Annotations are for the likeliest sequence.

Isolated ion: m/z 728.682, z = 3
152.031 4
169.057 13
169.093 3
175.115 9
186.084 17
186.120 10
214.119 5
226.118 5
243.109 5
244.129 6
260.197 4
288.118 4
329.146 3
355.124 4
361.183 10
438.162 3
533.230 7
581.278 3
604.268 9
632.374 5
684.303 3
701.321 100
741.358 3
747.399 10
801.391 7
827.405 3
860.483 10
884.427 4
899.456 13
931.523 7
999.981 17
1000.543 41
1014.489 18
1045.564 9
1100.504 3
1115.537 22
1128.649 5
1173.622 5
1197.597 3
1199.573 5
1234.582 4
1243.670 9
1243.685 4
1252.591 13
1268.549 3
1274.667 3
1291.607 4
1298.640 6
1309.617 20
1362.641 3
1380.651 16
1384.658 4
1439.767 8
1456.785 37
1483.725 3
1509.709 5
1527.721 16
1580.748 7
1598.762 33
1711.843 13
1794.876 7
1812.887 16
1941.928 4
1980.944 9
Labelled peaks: 361.183 -> y3+ +ADR, 533.230 -> y5+ +GD, 604.268 -> y6+ +A, 701.321 -> y7+ +P, 899.456 -> y9+ +VV, 1014.489 -> y10+ +D, 1115.537 -> y11+ +T, 1252.591 -> y12+ +H, 1309.617 -> y13+ +G, 1380.651 -> y14+ +A, 1527.721 -> y15+ +F, 1598.762 -> y16+ +A, 1711.843 -> y17+ +L, 1812.887 -> y18+ +T, 1941.928 -> y19+ +E, 999.981 -> y20++ +G, 243.109 -> b3+ +GQG, 1384.658 -> b14+, 1483.725 -> b15+ +V, 684.303 -> y7-NH3+, 1234.582 -> y12-H2O+, 1291.607 -> y13-H2O+, 1362.641 -> y14-H2O+, 1509.709 -> y15-H2O+, 1794.876 -> y18-H2O+, 1980.944 -> y20-H2O+, 355.124 -> b4-NH3+, 1268.549 -> b13-NH3+, 226.118 -> internal-PAG, 288.118 -> internal-GET
Proposed sequence: GQGETLAFAGHTDVVPAGDADR - 99%
PTMs: none
Molecular formula: C92H142N28O34
Theoretical neutral mass: 2183.0243 Da
Backbone bonds with an ion: 17 of 21
Organism: Enterobacter cloacae
Precursor neutral mass: 2183.024 Da
Order not fixed by the main ion series: G1-Q2, G18-D19, A20-R22

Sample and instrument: Taxon: Enterobacter cloacae. Experimental condition: strain: ATCC 23355; material: cell lysate; extract: streptavidin enrichment of click-labelled proteins. Digestion protease: trypsin. The instrument in this experiment was Q Exactive Plus. Where isotope peaks gave a fragment's charge, it was converted to its singly charged m/z.